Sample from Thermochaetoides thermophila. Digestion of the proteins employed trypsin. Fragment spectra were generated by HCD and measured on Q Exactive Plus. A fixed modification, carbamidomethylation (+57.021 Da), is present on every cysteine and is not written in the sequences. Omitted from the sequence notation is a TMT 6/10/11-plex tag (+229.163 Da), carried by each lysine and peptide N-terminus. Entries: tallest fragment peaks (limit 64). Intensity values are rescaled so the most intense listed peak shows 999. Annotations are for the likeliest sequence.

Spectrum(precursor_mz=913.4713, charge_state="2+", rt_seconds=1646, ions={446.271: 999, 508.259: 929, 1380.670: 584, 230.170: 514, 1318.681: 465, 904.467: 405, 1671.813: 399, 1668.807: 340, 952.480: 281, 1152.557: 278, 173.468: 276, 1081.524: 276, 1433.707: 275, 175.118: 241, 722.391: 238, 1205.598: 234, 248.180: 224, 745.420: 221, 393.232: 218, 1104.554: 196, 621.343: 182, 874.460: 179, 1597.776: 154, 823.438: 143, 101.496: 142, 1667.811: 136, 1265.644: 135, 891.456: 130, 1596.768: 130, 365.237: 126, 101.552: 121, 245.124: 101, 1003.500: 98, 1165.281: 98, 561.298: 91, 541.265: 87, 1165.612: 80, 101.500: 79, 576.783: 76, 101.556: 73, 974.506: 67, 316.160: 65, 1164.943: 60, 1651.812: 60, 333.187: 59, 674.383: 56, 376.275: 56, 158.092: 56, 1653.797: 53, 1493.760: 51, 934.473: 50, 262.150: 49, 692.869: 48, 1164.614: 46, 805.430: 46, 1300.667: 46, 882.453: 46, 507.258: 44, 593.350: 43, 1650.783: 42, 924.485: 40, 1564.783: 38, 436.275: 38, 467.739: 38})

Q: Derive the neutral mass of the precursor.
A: The calculation (m/z − 1.00728) × 2 returns 1824.928 Da.

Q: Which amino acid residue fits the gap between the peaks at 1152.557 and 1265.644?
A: Here the gap is 113.087, a match for leucine or isoleucine (L/I) with its residue mass of 113.084.

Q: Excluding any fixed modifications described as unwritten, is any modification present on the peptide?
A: No, none.

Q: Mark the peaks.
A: 158.092 is y1-NH3 | 175.118 is y1 | 230.170 is tag ion | 245.124 is y2-NH3 | 262.150 is y2 | 316.160 is y3-NH3 | 333.187 is y3 | 365.237 is a1 | 393.232 is b1 | 446.271 is y4 | 508.259 is b2 | 561.298 is y5 | 593.350 is a3 | 621.343 is b3 | 674.383 is y6 | 722.391 is b4 | 745.420 is y7 | 805.430 is b5-H2O | 823.438 is b5 | 874.460 is y8 | 904.467 is prec-H2O 2+ | 924.485 is a6 | 934.473 is b6-H2O | 952.480 is b6 | 1003.500 is y9 | 1081.524 is b7 | 1104.554 is y10 | 1152.557 is b8 | 1205.598 is y11 | 1265.644 is b9 | 1300.667 is y12-H2O | 1318.681 is y12 | 1380.670 is b10 | 1433.707 is y13 | 1493.760 is b11 | 1564.783 is b12 | 1651.812 is b13

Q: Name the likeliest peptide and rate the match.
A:
1. YDLTTEEALDLASR (0.99)